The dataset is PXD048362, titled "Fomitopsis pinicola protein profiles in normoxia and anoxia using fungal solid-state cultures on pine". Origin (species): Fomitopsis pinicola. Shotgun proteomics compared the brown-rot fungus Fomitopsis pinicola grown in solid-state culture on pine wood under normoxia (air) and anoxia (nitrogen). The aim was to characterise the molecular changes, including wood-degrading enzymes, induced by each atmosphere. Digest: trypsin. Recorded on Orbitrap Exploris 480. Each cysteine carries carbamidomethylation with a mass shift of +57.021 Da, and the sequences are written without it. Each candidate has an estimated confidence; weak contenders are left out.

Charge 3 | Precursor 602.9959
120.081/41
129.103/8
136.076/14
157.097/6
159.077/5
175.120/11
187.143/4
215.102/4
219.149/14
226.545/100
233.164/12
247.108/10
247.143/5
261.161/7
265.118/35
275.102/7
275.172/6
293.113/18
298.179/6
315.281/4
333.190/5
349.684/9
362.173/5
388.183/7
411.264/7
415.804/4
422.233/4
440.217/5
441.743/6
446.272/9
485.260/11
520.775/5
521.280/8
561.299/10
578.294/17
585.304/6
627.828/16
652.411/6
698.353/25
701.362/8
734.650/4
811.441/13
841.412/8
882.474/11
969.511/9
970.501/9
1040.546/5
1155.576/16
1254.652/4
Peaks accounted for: 275.172 -> y3, 422.233 -> y4, 585.304 -> y5, 841.412 -> y9, 1155.576 -> y12, 578.294 -> y12^2, 298.179 -> b3, 411.264 -> b4, 652.411 -> b6, 129.103 -> y1-H2O, 157.097 -> a2, 120.081 -> imm(F), 136.076 -> imm(Y)
Peptide call: SPIIIQVSQGGAAYFAGK
Estimated confidence: probable
Chemical formula: C83H131N21O24
Theoretical neutral mass: 1805.9676 Da
Precursor error: -0.9 ppm
Share of listed intensity explained: 26%
Cleavages seen: 7 of 17
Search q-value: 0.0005
Observed mass: 1805.966 Da